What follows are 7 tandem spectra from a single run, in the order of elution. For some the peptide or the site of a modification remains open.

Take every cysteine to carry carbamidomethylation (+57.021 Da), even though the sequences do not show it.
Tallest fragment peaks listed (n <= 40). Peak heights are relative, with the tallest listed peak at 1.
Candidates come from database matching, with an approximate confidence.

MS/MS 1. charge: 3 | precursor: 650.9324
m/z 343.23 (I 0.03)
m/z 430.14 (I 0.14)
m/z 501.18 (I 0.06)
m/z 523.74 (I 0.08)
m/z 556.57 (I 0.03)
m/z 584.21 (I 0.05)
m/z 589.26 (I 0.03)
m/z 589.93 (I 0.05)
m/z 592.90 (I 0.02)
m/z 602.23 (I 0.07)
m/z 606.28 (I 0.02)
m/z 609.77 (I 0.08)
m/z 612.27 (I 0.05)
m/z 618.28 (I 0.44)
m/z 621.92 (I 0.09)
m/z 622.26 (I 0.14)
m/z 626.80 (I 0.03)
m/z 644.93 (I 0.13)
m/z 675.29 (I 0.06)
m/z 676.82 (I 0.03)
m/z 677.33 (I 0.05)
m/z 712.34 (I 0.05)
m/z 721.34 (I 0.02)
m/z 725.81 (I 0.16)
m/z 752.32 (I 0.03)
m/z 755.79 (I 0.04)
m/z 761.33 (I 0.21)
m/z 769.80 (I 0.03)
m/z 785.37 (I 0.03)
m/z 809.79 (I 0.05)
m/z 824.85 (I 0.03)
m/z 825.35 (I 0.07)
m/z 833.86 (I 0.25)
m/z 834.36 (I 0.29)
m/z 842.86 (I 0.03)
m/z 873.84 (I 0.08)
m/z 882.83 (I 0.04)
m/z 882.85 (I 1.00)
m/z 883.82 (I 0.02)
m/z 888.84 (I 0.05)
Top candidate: SVY[+79.9663]ATMGDHENRS[+79.9663]PVK - 90%
Molecular formula: C75H121N23O32P2S; Intensity explained: 85%; Source protein: Msx2-interacting protein (SPEN, Q96T58); Position in protein: 1906-1921; Precursor neutral mass: 1949.775 Da
Peaks accounted for: y(14)^2 882.85 | p-98^3 618.28 | y(14)-98^2 isotope 834.36 | y(14)-98^2 833.86 | y(13)^2 761.33 | y(12)^2 725.81 | b(3) 430.14 | y(15)^3 isotope 622.26 | p-18^3 644.93 | y(15)^3 621.92 | y(14)-18^2 873.84 | y(8)^2 523.74 | y(10)^2 609.77 | b(5) 602.23 | y(11)^2 675.29 | b(4) 501.18 | y(13)-98^2 712.34 | b(5)-18 584.21 | y(12)-98^2 isotope 677.33 | b(13)-98^2 755.79 | y(12)-98^2 676.82 | y(3) 343.23 | y(13)-18^2 752.32

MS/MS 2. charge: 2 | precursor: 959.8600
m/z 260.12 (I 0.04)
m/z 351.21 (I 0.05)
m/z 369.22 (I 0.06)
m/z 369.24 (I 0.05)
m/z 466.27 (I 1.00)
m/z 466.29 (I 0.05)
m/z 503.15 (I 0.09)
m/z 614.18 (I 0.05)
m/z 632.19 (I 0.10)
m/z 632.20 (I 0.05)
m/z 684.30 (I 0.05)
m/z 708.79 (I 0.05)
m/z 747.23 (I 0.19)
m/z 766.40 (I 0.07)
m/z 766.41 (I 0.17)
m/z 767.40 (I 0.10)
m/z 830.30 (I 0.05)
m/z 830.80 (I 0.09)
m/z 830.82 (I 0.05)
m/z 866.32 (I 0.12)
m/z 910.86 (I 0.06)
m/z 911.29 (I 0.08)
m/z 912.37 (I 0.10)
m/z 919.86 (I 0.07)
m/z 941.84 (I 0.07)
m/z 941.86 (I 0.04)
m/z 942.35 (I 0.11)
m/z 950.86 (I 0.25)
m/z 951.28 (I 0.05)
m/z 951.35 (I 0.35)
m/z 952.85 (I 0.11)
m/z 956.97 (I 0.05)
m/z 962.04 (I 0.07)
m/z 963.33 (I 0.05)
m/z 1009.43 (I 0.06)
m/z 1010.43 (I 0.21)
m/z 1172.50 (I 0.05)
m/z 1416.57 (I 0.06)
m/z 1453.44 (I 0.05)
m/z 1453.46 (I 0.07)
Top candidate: STAY[+79.9663]EDYY[+79.9663]YHPPPR - 90%; STAY[+79.9663]EDY[+79.9663]YYHPPPR - 5%
Molecular formula: C82H109N19O31P2; Intensity explained: 60%; Source protein: Heterogeneous nuclear ribonucleoprotein R (HNRNPR, O43390); Position in protein: 428-441; Precursor neutral mass: 1917.705 Da
Peaks accounted for, taking the likeliest candidate: y(4) 466.27 | p-17^2 951.35 | p-18^2 950.86 | b(6) 747.23 | b(5) 632.19 | b(4) 503.15 | y(11)^2 isotope 830.80 | y(6) 766.40 | y(7) 1009.43 | y(10) 1416.57 | y(3) 369.22 | p-98^2 910.86 | b(5)-18 614.18 | y(8) 1172.50 | b(10) 1453.44 | y(10)^2 708.79 | y(11)^2 830.30 | b(3) 260.12

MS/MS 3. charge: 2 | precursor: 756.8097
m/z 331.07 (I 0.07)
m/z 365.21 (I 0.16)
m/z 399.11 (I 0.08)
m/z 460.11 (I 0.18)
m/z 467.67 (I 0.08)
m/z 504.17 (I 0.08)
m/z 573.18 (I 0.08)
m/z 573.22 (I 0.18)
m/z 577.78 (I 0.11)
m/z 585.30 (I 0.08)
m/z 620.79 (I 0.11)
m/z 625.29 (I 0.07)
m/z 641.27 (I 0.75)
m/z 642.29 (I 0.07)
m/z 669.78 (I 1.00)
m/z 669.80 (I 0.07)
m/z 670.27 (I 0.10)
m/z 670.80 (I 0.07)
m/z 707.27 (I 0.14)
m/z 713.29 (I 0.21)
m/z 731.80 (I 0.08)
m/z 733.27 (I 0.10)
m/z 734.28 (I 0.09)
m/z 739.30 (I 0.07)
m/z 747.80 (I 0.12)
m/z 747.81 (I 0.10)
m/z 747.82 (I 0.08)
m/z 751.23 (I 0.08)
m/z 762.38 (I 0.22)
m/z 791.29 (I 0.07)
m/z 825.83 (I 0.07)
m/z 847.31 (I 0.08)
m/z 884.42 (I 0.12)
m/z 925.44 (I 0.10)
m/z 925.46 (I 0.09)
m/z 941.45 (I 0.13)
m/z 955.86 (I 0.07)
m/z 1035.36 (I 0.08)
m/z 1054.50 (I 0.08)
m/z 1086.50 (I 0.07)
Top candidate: DY[+79.9663]TQYYDHISK - 90%
Molecular formula: C65H90N15O25P; Intensity explained: 16%; Source protein: Translation initiation factor eIF2 assembly protein (CDC123, O75794); Position in protein: 194-204; Precursor neutral mass: 1511.605 Da
Peaks accounted for: y(6) 762.38 | b(3) 460.11 | p-18^2 747.80 | y(9)^2 577.78 | y(7) 925.44 | b(5) 751.23 | a(2) 331.07

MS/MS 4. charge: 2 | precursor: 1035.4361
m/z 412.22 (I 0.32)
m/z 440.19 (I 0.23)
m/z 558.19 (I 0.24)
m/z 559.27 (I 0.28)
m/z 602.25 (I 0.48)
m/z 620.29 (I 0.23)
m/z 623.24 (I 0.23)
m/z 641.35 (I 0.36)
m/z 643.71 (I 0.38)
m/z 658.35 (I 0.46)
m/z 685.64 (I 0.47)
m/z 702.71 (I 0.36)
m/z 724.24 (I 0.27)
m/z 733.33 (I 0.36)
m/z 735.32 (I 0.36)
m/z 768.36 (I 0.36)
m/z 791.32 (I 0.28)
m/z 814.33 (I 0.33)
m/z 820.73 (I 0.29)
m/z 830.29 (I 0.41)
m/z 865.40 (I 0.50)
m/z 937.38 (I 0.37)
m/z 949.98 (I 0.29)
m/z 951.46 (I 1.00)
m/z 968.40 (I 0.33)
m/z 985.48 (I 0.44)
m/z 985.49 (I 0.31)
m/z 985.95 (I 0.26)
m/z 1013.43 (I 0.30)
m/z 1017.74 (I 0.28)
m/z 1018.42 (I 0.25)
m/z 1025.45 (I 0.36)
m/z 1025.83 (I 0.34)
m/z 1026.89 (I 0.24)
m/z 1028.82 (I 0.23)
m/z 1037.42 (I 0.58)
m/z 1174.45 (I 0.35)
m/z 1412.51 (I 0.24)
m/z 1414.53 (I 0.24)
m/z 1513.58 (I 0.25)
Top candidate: VGSESVVY[+79.9663]TGDYNMTPDR - 40%; VGSESVVYTGDY[+79.9663]NMTPDR - 15%
Precursor neutral mass: 2068.858 Da
Peaks accounted for, taking the likeliest candidate: y(5)-17 602.25 | b(7) 658.35 | y(6) 733.33 | b(11) 1174.45 | b(6) 559.27 | p-17^2 1026.89 | y(11) 1412.51

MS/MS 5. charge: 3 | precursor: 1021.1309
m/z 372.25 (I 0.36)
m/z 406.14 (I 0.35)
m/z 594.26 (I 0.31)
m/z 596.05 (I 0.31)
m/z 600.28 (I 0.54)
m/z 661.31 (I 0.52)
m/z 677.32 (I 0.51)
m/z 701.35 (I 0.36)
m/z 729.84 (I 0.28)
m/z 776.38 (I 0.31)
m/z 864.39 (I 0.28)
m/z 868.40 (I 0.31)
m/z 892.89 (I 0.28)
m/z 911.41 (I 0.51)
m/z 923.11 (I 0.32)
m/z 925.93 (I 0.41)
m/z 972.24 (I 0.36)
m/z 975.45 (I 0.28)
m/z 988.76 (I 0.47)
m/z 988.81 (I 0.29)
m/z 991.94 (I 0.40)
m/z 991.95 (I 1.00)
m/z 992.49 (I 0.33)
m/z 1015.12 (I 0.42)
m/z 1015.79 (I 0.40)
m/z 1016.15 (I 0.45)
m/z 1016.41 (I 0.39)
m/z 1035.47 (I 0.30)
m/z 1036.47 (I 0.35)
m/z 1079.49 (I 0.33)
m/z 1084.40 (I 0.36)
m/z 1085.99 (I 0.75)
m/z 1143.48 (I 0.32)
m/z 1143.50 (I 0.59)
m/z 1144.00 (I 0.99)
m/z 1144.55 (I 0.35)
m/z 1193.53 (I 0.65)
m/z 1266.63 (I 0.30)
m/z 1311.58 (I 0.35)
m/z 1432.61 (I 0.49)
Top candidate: VVDESFVDTSPTGPSSADATTS[+79.9663]SEELPKK - 25%; VVDESFVDTSPTGPSSADATTSS[+79.9663]EELPKK - 25%; VVDESFVDTSPTGPSSADATT[+79.9663]SSEELPKK - 15%; VVDESFVDTSPTGPSSADAT[+79.9663]TSSEELPKK - 10%
Precursor neutral mass: 3060.371 Da
Peaks accounted for, taking the likeliest candidate: y(19)^2 991.95 | y(22)^2 isotope 1144.00 | y(21)^2 1085.99 | y(22)^2 1143.50 | y(10)^2 600.28 | b(6) 677.32 | p-18^3 1015.12 | b(10) 1079.49 | b(7) 776.38 | y(20)^2 1035.47 | y(16)^2 864.39 | y(17)^2 892.89

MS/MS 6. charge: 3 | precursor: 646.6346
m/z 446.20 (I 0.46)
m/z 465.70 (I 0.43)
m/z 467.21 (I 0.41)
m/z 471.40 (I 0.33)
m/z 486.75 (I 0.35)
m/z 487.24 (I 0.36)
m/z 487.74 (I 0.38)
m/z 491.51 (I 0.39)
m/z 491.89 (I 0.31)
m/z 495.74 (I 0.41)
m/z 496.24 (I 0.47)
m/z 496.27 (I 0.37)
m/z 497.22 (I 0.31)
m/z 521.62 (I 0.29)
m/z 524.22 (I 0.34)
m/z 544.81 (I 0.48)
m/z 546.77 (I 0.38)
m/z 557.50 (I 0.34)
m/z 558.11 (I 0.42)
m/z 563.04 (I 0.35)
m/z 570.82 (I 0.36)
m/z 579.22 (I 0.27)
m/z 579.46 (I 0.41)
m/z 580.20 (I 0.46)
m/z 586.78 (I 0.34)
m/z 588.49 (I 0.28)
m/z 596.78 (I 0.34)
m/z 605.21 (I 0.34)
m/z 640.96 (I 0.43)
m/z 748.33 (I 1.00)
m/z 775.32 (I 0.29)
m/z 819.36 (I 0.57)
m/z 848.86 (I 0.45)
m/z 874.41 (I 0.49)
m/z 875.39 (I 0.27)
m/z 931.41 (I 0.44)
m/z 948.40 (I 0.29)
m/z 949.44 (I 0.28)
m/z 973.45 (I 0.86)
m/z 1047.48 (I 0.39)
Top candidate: QLY[+79.9663]HLGVVEAY[+79.9663]SGLTK - 90%
Molecular formula: C82H130N20O30P2; Intensity explained: 46%; Source protein: ATP-dependent RNA helicase A (DHX9, Q08211); Position in protein: 249-264; Precursor neutral mass: 1936.882 Da
Peaks accounted for: y(6) 748.33 | b(8)-17 973.45 | y(7) 819.36 | b(8)^2 isotope 496.24 | b(7)^2 446.20 | y(14)^2 848.86 | y(8)-18^2 465.70 | p-17^3 640.96 | b(8)^2 495.74 | y(9) 1047.48 | b(8)-17^2 isotope 487.74 | b(8)-17^2 487.24 | b(4)-17 605.21 | b(10)-18^2 586.78 | y(8) 948.40 | b(6)-17 775.32

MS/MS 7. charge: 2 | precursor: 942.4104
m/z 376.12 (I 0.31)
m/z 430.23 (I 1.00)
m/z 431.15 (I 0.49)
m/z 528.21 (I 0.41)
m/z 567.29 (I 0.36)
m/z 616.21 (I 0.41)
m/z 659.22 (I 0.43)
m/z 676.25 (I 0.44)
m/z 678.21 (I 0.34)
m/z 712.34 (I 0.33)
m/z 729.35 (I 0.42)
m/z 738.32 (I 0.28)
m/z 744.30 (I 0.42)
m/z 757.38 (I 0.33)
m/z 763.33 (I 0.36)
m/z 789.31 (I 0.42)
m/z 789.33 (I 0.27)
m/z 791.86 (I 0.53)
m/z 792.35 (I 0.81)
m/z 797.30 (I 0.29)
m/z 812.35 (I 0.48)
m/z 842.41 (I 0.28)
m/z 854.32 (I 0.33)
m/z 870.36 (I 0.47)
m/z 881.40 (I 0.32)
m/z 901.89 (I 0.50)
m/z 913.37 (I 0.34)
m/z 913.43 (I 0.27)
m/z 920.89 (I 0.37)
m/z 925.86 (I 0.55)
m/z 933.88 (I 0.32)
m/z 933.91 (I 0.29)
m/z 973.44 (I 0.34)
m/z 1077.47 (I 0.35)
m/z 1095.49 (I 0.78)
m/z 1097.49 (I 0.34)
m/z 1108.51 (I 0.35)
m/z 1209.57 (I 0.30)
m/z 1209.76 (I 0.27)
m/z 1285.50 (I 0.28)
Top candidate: WDEMNILAT[+79.9663]YHPADK - 75%; WDEMNILATY[+79.9663]HPADK - 25%
Source protein: Protein phosphatase inhibitor 2 (PPP1R2, P41236); Position in protein: 47-61; Precursor neutral mass: 1882.806 Da
Peaks accounted for, taking the likeliest candidate: y(4) 430.23 | y(9) 1095.49 | y(13)^2 791.86 | b(3) 431.15 | b(5) 676.25 | b(5)-17 659.22 | y(5) 567.29 | y(9)-18 1077.47 | b(8) 973.44 | y(6)-18 712.34 | p-17^2 933.88 | int DEM 376.12 | b(6) 789.33

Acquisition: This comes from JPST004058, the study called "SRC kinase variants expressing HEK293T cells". Sample organism: Homo sapiens. Recorded for this sample: strain: HEK293T; material: cell lysate; extract: TiO2 phosphopeptide enrichment. The protease used was trypsin.